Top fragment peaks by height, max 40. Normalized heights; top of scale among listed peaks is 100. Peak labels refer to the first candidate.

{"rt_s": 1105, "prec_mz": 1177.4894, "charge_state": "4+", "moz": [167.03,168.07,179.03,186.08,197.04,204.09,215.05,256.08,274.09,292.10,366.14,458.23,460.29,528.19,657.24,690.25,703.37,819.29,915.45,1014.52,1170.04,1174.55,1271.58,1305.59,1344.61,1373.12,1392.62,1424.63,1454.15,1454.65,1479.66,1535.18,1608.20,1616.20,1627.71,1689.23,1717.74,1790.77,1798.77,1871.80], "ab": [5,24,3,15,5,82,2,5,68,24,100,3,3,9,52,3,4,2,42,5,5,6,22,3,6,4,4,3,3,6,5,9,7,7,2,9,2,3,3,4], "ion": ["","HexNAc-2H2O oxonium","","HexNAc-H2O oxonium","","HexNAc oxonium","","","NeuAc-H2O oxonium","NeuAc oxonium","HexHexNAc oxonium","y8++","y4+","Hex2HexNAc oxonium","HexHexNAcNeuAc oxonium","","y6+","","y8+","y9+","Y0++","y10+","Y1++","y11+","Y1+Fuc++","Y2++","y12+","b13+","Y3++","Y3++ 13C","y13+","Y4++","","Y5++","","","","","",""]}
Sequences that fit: {"GLTFQQNASSMC[Carbamidomethyl]VPDQDTAIR with an N-glycan of about 2368 Da, composition not settled": "highly likely, 90%"}
Observed mass: 4705.928 Da

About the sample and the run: This sample is of Homo sapiens origin. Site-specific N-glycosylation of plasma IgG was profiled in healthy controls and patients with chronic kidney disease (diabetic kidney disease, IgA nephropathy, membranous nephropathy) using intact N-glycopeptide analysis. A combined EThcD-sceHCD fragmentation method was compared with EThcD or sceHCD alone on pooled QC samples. Sample conditions: material: blood plasma IgG; clinical group: healthy control. The peptides come from proteins digested with trypsin. The fragmentation method was HCD, and the measurements were made on Orbitrap Fusion Lumos.